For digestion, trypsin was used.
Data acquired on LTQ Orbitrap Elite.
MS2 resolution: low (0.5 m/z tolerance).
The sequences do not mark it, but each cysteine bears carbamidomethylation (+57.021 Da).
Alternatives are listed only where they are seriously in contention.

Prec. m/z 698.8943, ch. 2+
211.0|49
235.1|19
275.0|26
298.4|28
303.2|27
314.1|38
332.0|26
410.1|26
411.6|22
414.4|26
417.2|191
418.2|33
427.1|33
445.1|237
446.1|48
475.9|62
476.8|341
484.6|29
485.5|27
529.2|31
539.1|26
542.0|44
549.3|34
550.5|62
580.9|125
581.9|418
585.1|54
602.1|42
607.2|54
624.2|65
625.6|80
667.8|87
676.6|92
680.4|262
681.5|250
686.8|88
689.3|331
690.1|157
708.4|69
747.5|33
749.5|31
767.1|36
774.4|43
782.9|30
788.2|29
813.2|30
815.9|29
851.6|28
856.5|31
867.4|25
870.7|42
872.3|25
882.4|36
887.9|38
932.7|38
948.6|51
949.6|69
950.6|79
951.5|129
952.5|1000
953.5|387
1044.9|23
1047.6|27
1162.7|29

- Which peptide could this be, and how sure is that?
  FSPIPFPPLSYK[+4.0251] - 0.99

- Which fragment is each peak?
  708.4 y6
952.5 y8
476.8 y8(2+)
1162.7 y10
581.9 y10(2+)
235.1 b2
332.0 b3
445.1 b4
689.3 b6
1047.6 y9-H2O
427.1 b4-H2O
417.2 a4
446.1 b4 13C
953.5 y8 13C

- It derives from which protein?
  Pre-mRNA-processing-splicing factor 8 (PRPF8, Q6P2Q9), residues 822 to 833.

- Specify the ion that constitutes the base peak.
  The identity of the m/z 952.5 peak is y8: the last 8 residues (PFPPLSYK), charge 1+.